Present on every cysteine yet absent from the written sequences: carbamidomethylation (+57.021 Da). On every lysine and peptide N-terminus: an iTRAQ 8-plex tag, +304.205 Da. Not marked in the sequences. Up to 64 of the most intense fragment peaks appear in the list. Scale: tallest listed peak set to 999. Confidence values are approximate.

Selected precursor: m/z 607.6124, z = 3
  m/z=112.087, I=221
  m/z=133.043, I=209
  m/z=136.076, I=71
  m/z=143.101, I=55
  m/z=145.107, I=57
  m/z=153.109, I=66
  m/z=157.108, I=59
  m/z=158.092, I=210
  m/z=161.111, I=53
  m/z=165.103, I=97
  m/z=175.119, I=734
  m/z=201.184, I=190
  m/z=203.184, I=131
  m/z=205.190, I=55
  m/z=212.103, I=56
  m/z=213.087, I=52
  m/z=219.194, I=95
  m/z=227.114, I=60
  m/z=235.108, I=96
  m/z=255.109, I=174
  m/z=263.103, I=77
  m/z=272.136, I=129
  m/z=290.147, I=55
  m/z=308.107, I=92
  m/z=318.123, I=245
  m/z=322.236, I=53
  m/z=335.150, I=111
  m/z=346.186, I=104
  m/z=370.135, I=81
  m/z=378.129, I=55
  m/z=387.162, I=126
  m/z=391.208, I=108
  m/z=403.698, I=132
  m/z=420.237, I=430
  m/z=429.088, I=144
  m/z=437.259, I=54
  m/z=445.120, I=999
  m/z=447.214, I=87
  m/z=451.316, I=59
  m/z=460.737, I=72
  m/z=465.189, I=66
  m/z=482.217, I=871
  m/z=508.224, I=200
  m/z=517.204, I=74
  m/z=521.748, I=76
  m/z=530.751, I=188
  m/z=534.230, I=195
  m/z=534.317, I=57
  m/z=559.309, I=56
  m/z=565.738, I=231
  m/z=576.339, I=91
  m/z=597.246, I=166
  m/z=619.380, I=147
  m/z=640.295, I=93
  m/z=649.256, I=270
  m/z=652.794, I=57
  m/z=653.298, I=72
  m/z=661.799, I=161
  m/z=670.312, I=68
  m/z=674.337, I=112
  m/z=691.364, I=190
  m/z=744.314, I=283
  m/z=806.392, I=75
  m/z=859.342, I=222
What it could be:
1. DRDDRDFDFCR, probability 0.99
PTMs: only the fixed ones
Calculated mass: 1819.8214 Da
Backbone bonds with an ion: 10 of 10
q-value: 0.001
Annotation:
ion	m/z
y1	175.119
y2	335.150
y3	482.217
y4	597.246
y5	744.314
y6	859.342
y7(2+)	508.224
y8(2+)	565.738
b1	420.237
b2	576.339
b3	691.364
b3(2+)	346.186
b4	806.392
b4(2+)	403.698
b8(2+)	670.312
y1-18	157.108
y1-17	158.092
y2-17	318.123
y3-17	465.189
b2-17	559.309
b3-17	674.337
b6-17(2+)	530.751
b8-17(2+)	661.799
int. DF-28	235.108
int. DF	263.103
int. RD	272.136
int. FC	308.107
int. DFD	378.129
int. RDD	387.162
int. DRDF	534.230
imm. R-17	112.087
imm. C(cam)	133.043

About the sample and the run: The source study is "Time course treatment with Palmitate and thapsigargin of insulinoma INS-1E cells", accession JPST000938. Organism: Rattus rattus. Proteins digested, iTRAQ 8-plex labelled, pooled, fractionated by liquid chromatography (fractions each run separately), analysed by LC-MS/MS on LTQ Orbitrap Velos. Recorded for this sample: material: INS-1E insulinoma cells; strain: INS-1E. Digestion of the proteins employed trypsin. Setup: LTQ Orbitrap Velos, HCD.